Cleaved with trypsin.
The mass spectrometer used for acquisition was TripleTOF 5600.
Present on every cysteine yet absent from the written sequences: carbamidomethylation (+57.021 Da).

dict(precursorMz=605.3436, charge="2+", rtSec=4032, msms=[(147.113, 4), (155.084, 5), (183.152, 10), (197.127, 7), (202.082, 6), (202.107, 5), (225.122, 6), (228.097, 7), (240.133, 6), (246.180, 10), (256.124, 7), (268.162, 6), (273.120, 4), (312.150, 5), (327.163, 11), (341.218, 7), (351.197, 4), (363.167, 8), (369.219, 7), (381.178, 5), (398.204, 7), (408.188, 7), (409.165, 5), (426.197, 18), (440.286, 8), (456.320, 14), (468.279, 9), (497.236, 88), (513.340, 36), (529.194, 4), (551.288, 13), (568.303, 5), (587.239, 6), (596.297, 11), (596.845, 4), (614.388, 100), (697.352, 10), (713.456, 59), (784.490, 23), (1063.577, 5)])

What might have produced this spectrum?
#1 (-17.03)-QLSNAVTGPIVK (firm)

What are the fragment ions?
  147.113 y1
  197.127 a2
  202.082 int. SN
  225.122 b2
  246.180 y2
  273.120 int. SNA
  312.150 b3
  398.204 a4
  408.188 b4-H2O
  409.165 b4-NH3
  426.197 b4
  456.320 y4
  497.236 b5
  513.340 y5
  596.297 b6
  614.388 y6
  697.352 b7
  713.456 y7
  784.490 y8
  1063.577 b11

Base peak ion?
The peak at m/z 614.388 is the ion y6, which here means the last 6 residues (TGPIVK), charge 1+.

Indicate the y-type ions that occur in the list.
y1, y2, y4, y5, y6, y7 and y8.

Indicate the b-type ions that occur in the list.
b2, b3, b4, b5, b6, b7 and b11.

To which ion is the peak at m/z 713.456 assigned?
m/z: 713.456 | Ion: y7 | Description: the last 7 residues (VTGPIVK), charge 1+